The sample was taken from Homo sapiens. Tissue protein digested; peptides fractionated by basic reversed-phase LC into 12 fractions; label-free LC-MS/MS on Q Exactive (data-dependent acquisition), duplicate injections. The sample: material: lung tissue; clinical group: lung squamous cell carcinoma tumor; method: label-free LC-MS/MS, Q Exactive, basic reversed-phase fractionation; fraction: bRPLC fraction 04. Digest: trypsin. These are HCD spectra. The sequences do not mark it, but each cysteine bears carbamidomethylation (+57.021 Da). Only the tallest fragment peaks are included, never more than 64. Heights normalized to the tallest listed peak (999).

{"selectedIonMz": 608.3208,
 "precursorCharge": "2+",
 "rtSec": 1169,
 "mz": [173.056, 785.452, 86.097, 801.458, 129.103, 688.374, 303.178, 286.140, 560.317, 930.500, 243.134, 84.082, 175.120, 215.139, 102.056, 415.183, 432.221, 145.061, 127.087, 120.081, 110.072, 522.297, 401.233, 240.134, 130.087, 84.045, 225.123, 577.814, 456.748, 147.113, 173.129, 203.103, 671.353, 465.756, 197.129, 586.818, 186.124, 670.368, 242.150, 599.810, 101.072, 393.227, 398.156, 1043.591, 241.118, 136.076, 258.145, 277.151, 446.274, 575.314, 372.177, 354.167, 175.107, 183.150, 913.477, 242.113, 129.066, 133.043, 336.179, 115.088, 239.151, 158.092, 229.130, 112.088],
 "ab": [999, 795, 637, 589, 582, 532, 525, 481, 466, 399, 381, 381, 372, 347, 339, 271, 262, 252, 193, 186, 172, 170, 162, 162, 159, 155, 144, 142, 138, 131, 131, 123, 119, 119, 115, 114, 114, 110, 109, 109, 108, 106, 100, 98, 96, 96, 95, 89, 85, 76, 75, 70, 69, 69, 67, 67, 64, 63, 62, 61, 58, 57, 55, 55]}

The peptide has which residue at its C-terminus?
R, that is, arginine.

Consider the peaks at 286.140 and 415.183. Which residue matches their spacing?
Delta = 129.043; match: glutamate (E) (residue mass 129.043).

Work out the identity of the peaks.
84.045  immonium E-H2O
84.082  immonium K-NH3
86.097  immonium L/I
101.072  immonium Q
102.056  immonium E
112.088  immonium R-NH3
145.061  a1+
158.092  y1-NH3+
173.056  b1+
175.120  y1+
215.139  LE-CO internal
225.123  LE-H2O internal
242.150  LQ internal
243.134  LE internal
258.145  a2+
286.140  b2+
303.178  y2+
336.179  y5-NH3++
401.233  y6++
415.183  b3+
432.221  y3+
456.748  y7-H2O++
465.756  y7++
522.297  y8++
560.317  y4+
599.810  precursor-NH3++
670.368  y5-H2O+
671.353  y5-NH3+
688.374  y5+
801.458  y6+
930.500  y7+
1043.591  y8+

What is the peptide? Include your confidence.
[Carbamyl]-ELELQKEQR
Confidence: secure, 99%

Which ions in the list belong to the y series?
y1, y2, y3, y4, y5, y6, y7 and y8.

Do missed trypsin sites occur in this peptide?
n = 1; after K6.

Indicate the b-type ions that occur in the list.
b1, b2 and b3.